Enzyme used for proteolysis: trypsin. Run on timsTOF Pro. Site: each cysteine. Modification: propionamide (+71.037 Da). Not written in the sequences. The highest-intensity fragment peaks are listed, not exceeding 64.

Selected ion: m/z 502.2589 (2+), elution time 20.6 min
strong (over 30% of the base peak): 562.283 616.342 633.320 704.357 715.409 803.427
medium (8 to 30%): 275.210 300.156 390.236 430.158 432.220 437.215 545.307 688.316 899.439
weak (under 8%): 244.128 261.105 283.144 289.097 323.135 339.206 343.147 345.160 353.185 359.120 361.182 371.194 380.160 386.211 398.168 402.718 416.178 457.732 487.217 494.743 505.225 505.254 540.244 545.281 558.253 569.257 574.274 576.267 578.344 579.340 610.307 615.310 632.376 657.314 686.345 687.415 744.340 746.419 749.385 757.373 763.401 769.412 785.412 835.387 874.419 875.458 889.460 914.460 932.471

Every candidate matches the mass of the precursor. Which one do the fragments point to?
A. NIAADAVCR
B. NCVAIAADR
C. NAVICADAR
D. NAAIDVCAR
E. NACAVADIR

Selected: B, NCVAIAADR. Per candidate, the matched b and y ions number 1 for A, 7 for B, 3 for C, 1 for D and 1 for E.

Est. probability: 99%
Identified fragments: {"a2+": 261.105, "b2+": 289.097, "y6-NH3++": 300.156, "int. CVA": 345.160, "y3+": 361.182, "int. IAAD": 371.194, "y4+": 432.220, "y5+": 545.307, "y6+": 616.342, "y7+": 715.409, "y8+": 889.460}